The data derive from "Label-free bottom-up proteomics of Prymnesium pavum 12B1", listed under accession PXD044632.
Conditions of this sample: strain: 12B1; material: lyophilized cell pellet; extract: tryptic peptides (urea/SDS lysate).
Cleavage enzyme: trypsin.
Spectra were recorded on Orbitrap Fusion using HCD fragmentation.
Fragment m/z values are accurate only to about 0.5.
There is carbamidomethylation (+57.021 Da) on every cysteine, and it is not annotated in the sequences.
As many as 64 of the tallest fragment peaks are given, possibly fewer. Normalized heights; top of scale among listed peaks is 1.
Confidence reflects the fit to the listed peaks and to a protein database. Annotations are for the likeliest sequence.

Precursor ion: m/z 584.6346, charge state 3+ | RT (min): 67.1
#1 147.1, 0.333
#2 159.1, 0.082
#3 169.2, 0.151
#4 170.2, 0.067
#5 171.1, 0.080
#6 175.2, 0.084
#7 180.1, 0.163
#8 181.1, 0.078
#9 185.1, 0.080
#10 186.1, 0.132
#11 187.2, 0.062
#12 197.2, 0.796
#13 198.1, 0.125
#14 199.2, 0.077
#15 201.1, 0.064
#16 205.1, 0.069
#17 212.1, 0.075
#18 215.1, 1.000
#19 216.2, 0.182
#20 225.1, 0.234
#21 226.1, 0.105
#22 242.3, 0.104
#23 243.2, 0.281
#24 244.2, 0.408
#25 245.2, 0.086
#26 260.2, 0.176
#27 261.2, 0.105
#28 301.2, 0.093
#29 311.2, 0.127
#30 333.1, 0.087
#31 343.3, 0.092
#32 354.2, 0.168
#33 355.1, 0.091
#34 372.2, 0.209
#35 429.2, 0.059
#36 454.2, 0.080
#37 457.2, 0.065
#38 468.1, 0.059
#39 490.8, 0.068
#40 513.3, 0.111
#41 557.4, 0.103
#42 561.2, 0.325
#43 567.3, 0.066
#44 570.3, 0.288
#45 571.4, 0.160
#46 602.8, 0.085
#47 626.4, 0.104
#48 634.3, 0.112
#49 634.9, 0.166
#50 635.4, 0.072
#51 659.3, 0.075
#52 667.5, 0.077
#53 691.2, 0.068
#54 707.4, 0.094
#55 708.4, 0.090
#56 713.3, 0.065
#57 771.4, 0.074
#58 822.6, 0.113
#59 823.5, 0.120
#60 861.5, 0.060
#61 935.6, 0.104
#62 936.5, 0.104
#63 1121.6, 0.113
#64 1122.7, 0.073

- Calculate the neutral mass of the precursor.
  It comes to 1750.882 Da, via (m/z − 1.00728) × 3.

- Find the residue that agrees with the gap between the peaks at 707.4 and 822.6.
  Between the peaks lies a gap of 115.2, matching aspartate (D), for which the residue mass is 115.0.

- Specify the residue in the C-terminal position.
  Lysine, K.

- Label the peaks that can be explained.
  147.1 y1 +K
260.2 y2 +I
180.1 y3++ +V
570.3 y5 +PN
707.4 y6 +H
822.6 y7 +D
935.6 y8 +I
561.2 y10++ +GQ
634.3 y11++ +M[+15.9949]
243.2 b2 +EI
372.2 b3 +E
242.3 y2-H2O
225.1 b2-H2O
215.1 a2
354.2 b3-H2O or y6++

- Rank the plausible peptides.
  EIEIM[+15.9949]GQIDHPNVIK
Conf.: near certain, 99%
Next best: none

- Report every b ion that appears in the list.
  b2 and b3.

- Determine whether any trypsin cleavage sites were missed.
  Zero missed sites.

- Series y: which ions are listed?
  y1, y2, y3, y5, y6, y7, y8, y10 and y11.

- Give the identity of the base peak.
  The ion a2 gives the peak at m/z 215.1; it corresponds to the first 2 residues (EI), charge 1+, minus CO.